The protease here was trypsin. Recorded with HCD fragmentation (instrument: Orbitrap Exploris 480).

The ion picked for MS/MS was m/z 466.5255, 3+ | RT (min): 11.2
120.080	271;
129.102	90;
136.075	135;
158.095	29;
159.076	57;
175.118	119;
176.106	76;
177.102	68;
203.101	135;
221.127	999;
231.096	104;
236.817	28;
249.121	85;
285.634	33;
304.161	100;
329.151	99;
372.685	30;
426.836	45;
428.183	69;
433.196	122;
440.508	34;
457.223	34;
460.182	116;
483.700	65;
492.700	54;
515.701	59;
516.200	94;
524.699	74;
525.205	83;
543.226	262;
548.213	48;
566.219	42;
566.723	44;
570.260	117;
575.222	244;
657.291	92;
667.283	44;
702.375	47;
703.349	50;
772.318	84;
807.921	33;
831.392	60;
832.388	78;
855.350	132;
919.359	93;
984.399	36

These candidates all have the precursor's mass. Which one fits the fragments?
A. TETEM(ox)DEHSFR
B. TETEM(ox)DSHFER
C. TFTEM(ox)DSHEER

C, that is, TFTEM(ox)DSHEER. Matched b and y ion counts: 2 for A, 3 for B and 13 for C.

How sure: very high
Explained peaks: 221.13 (a2) | 120.08 (immonium F) | 543.23 (y9-CH4SO++) | 575.22 (y9++) | 203.10 (int. TE-CO) | 855.35 (y7-CH4SO) | 433.20 (y3) | 175.12 (y1) | 570.26 (y4) | 460.18 (y7++) | 231.10 (int. TE) | 304.16 (y2) | 329.15 (y5++) | 919.36 (y7) | 657.29 (y5) | 249.12 (b2) | 772.32 (y6) | 525.21 (y8++ M+1) | 524.70 (y8++) | 428.18 (y7-CH4SO++) | 515.70 (y8-H2O++) | 492.70 (y8-CH4SO++) | 566.72 (y9-NH3++) | 566.22 (y9-H2O++) | 984.40 (y8-CH4SO) | 285.63 (y4++) | 158.10 (y1-NH3)